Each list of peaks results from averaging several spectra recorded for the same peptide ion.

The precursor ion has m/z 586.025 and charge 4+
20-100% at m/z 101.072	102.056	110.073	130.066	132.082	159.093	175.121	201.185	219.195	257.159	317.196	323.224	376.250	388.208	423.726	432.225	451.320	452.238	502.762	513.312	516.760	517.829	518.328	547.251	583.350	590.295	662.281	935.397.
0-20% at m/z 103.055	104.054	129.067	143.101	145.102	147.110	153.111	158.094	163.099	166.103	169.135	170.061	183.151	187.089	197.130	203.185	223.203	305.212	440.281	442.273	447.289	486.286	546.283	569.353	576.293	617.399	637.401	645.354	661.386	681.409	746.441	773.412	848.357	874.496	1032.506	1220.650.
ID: [+304.2054]-AHFDAGEFVQSWDDDAAR (confidence 0.99)
PTMs: an iTRAQ 8-plex tag on the N-terminus | Elemental formula: C96[13C]7H145N28[15N]O34 | Theoretical neutral mass: 2340.0714 Da | Explained intensity: 55% | Bonds covered: 14 of 17 | Protein: Hydrogenase-1 small chain (hyaA, P69739) | Stretches of unproven order: F3-D4, V9-Q10
Annotation:
101.072,imm. Q
102.056,imm. E
110.073,imm. H
129.067,internal AG
158.094,y1-NH3
159.093,imm. W
175.121,y1
257.159,b2²⁺
305.212,intact tag
317.196,y3
376.250,b1
388.208,b4²⁺
423.726,b5²⁺
432.225,y4
452.238,b6²⁺
513.312,b2
516.760,b7²⁺
547.251,y5
590.295,b8²⁺
662.281,y6
848.357,y7
935.397,y8
1032.506,b7

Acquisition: Taxon: Escherichia coli. Fragmented by HCD.